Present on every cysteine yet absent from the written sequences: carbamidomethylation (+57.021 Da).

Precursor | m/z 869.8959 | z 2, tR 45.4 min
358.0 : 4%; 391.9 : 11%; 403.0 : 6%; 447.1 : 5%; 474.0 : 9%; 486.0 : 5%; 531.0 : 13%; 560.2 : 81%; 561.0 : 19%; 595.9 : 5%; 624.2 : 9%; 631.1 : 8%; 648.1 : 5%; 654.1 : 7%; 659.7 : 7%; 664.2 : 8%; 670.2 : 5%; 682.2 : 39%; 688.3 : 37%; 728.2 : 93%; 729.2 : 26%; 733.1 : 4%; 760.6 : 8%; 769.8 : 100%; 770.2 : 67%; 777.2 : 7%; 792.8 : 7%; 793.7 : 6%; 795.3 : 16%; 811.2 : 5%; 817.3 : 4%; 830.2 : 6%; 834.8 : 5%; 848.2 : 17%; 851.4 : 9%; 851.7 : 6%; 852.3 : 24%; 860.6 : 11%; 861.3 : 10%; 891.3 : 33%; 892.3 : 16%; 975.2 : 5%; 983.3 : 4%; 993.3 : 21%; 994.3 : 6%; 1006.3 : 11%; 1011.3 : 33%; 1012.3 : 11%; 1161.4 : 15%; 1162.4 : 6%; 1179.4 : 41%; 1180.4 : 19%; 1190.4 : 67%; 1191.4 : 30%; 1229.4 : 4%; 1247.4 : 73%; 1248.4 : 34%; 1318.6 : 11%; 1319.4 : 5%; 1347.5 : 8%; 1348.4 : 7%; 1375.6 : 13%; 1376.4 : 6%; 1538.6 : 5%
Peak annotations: 391.9 y3, 403.0 b4-H2O, 474.0 b5-H2O, 531.0 b6-H2O, 560.2 y5, 561.0 y5+i, 624.2 y12²⁺, 631.1 y6, 659.7 y13²⁺, 688.3 y14²⁺, 728.2 y7, 729.2 y7+i, 733.1 b8, 769.8 y15²⁺, 817.3 y16-H2O²⁺, 830.2 b9-H2O, 848.2 b9, 860.6 parent-H2O²⁺, 891.3 y8, 892.3 y8+i, 983.3 a10, 993.3 b10-H2O, 1006.3 y9, 1011.3 b10, 1012.3 b10+i, 1161.4 b12-H2O, 1179.4 b12, 1180.4 b12+i, 1190.4 y11, 1191.4 y11+i, 1229.4 y12-H2O, 1247.4 y12, 1248.4 y12+i, 1318.6 y13, 1347.5 b14, 1348.4 b14+i, 1375.6 y14, 1376.4 y14+i, 1538.6 y15
Top hit: SIYGAGPSDYPAPAGCR, 99%
Elemental formula: C75H111N21O25S; Calculated monoisotopic mass: 1737.7781 Da; Error: -0.5 ppm; Explained intensity: 77%; Bond coverage: 11 of 16; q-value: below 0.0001; From protein: alpha-L-fucosidase (HLI17_02615, A0A7Y2W3N1); Position in protein: 339-355; Measured neutral mass: 1737.777 Da

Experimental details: In terms of species, the sample is from Rhizobium cf. leguminosarum. The sample: material: whole cell lysate; treatment: sulfoquinovose. The protease here was trypsin. Instrument: LTQ Orbitrap Elite; fragmentation: CID. Expect fragment mass errors of up to 0.5 m/z.